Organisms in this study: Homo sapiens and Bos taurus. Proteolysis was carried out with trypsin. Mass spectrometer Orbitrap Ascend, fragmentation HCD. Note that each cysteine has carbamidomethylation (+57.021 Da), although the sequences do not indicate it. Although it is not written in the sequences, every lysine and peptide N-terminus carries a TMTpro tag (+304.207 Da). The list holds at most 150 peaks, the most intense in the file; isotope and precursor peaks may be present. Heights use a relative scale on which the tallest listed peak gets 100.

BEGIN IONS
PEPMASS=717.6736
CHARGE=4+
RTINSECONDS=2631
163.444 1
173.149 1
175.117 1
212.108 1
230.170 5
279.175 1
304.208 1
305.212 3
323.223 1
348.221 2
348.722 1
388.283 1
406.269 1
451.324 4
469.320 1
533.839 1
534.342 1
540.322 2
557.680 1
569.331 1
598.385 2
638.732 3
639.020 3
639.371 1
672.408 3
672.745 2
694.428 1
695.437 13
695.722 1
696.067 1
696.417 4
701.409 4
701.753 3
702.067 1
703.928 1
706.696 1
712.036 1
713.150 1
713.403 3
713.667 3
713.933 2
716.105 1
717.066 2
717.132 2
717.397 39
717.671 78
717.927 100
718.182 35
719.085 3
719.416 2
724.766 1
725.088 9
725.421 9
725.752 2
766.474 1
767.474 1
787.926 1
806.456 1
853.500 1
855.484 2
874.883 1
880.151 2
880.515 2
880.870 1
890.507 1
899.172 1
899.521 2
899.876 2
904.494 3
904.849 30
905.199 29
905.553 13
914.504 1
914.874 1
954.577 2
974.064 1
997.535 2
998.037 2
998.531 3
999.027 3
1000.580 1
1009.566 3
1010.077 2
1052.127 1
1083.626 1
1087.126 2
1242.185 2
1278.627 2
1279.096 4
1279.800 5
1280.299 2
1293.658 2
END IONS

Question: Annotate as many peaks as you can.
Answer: 305.212 is cleaved tag; 348.221 is y3^2; 348.722 is y3^2 isotope; 406.269 is b1; 451.324 is y1; 469.320 is b3^2; 533.839 is b4^2; 534.342 is b4^2 isotope; 557.680 is b7^3; 598.385 is y2; 638.732 is b9^3; 672.408 is b10^3; 672.745 is b10^3 isotope; 695.437 is y3; 701.409 is b11^3; 717.671 is parent^4; 717.927 is parent^4 isotope; 718.182 is parent^4 2nd isotope; 725.088 is b12^3; 725.421 is b12^3 isotope; 725.752 is b12^3 2nd isotope; 766.474 is y4; 767.474 is y4 isotope; 806.456 is b14^3; 853.500 is y5; 1087.126 is b12^2

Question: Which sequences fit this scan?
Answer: TKVEATKNETSAPFK (firm)

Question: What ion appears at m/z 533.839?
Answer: Peak at m/z 533.839, assigned b4^2: the first 4 residues (TKVE), charge 2+.

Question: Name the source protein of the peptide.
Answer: Bifunctional glutamate/proline--tRNA ligase (EPRS1, P07814, Homo sapiens), residues 719 to 733.